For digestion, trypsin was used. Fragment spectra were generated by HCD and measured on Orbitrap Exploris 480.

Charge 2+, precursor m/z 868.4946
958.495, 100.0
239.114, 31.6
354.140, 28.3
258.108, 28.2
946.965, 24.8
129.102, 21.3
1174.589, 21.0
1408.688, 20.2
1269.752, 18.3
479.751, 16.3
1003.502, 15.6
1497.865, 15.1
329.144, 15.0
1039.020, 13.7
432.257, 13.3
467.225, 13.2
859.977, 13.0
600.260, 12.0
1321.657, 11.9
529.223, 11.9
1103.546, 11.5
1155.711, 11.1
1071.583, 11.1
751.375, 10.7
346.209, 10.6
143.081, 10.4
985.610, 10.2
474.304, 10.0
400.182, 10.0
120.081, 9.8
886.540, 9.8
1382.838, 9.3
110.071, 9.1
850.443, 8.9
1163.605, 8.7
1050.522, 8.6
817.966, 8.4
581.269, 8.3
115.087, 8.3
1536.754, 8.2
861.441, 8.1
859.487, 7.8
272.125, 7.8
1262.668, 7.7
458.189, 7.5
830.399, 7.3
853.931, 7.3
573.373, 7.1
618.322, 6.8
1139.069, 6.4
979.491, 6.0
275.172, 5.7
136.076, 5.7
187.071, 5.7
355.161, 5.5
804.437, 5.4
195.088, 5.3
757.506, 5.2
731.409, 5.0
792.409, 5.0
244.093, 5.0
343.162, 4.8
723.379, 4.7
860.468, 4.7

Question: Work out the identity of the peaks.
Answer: y3 +AGK = 275.172 | y4 +A = 346.209 | y5 +K = 474.304 | y6 +V = 573.373 | y9 +EAI = 886.540 | y10 +V = 985.610 | y12 +GL = 1155.711 | y13 +N = 1269.752 | y14 +I = 1382.838 | y15 +D = 1497.865 | y16^2 +H = 817.966 | b2 +TH = 239.114 | b3 +D = 354.140 | b4 +I = 467.225 | b5 +N = 581.269 | b7 +GL = 751.375 | b8 +V = 850.443 | b9 +E = 979.491 | b10 +A = 1050.522 | b11 +I = 1163.605 | b12 +V = 1262.668 | b14^2 +KA = 731.409 | y1-H2O = 129.102 | a7 = 723.379 | precursor-H2O^2 = 859.487 | precursor-NH3^2 = 859.977 | int(DIN) = 343.162 | H immonium = 110.071

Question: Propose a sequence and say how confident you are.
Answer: {"THDINGLVEAIVKAAGK": 0.90}
Apparently also in the isolation window: AADAAEAIGEGLQSFCIPGSVADERK (3+), giving b2 = 143.081 | b3 = 258.108 | b4 = 329.144 | b5 = 400.182 | y3 = 432.257 | b6 = 529.223 | b7 = 600.260 | y5 = 618.322 | y8 = 861.441 | y9 = 958.495 | y10 = 1071.583 | y11 = 1174.589 | y12 = 1321.657 | y13 = 1408.688 | y14 = 1536.754